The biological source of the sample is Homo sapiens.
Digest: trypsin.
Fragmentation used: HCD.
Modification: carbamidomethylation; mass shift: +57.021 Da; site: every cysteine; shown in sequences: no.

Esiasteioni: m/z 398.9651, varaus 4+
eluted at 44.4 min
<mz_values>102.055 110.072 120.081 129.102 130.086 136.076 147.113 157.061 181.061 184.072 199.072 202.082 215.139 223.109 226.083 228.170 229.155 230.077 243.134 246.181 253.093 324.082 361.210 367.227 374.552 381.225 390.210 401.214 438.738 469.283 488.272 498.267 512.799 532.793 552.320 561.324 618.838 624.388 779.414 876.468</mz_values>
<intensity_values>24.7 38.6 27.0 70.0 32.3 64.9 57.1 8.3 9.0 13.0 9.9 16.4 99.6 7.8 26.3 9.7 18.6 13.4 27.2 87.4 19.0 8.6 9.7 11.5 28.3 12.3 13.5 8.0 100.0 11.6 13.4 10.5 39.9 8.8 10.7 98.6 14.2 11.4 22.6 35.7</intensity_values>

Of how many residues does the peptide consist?
It contains 14 residues.

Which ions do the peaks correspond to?
y1 +K at 147.113, y2 +V at 246.181, y3 +D at 361.210, y4 +H at 498.267, y8^2+ at 469.283, y9^2+ +S at 512.799, y10^2+ +P at 561.324, y10^3+ at 374.552, y11^2+ +D at 618.838, b2 +LE at 243.134, y1-H2O at 129.102, y1-NH3 at 130.086, y2-H2O at 228.170, y2-NH3 at 229.155, y10-H2O^2+ at 552.320, a2 at 215.139, internal ND-CO at 202.082, internal ND at 230.077, internal HD at 253.093, imm E at 102.055, imm H at 110.072

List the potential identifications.
LENDPSVRAIHDVK (prob. 0.99)